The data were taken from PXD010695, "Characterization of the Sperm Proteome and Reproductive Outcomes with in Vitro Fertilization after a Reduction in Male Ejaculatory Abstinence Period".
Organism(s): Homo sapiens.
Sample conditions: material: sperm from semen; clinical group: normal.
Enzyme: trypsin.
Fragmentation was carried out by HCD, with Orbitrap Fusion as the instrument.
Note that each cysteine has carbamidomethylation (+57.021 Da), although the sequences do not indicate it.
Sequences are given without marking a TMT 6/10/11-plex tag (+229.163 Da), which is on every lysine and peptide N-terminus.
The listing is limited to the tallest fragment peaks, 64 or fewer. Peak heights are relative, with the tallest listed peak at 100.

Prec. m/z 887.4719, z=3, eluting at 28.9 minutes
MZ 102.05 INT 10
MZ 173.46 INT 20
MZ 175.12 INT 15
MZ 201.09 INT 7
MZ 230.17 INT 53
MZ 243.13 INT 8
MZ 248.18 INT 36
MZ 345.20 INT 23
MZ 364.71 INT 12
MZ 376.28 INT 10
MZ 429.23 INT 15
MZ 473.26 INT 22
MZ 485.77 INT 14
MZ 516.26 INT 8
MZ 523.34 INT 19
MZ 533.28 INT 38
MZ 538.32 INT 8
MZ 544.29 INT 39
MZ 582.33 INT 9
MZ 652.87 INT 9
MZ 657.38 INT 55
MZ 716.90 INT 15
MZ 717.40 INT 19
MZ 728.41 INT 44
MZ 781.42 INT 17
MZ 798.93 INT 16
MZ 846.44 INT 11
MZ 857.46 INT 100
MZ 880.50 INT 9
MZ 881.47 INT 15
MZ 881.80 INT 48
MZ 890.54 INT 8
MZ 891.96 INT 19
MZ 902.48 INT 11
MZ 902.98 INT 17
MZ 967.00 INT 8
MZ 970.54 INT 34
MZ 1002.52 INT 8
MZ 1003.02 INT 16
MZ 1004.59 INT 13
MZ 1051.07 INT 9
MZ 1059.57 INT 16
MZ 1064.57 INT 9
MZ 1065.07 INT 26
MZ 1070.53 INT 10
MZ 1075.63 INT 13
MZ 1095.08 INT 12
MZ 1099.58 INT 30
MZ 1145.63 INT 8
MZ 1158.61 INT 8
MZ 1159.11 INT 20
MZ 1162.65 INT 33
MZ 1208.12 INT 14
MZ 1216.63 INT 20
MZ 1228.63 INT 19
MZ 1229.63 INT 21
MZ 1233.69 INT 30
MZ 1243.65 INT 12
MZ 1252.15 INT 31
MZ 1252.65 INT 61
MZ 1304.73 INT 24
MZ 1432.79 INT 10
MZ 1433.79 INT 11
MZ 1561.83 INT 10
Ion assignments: 102.05: E immonium, 175.12: y1, 201.09: AE internal, 230.17: whole tag, 243.13: EL internal, 345.20: b1, 473.26: b3, 516.26: y4-NH3, 533.28: y4, 538.32: y7++, 544.29: b4, 652.87: y10++, 657.38: b5, 716.90: y11++, 717.40: y11++ iso1, 728.41: b6, 781.42: y12++, 857.46: b7, 881.47: prec-H2O+++, 881.80: prec-NH3+++, 890.54: y5, 902.48: y14++, 902.98: y14++ iso1, 967.00: y15++, 970.54: b8, 1002.52: y16++, 1003.02: y16++ iso1, 1004.59: y6, 1064.57: b17++, 1075.63: y7, 1099.58: b9, 1145.63: y8-NH3, 1158.61: y20++, 1159.11: y20++ iso1, 1162.65: y8, 1228.63: b10, 1229.63: b10 iso1, 1233.69: y9, 1243.65: b20++, 1304.73: y10, 1432.79: y11, 1433.79: y11 iso1, 1561.83: y12
Leading candidate: DGAALAELEEQAASANKPNFR - 0.99
Modified residues: only the fixed ones | Chemical formula: C109[13C]8H188N30[15N]2O38 | Cleavages seen: 17 of 20 | From protein: A-kinase anchor protein 4 (AKAP4, Q5JQC9) | Position in protein: 717-737 | Protein's organism: Homo sapiens | Measured neutral mass: 2659.394 Da | Specificity: one end was not made by the enzyme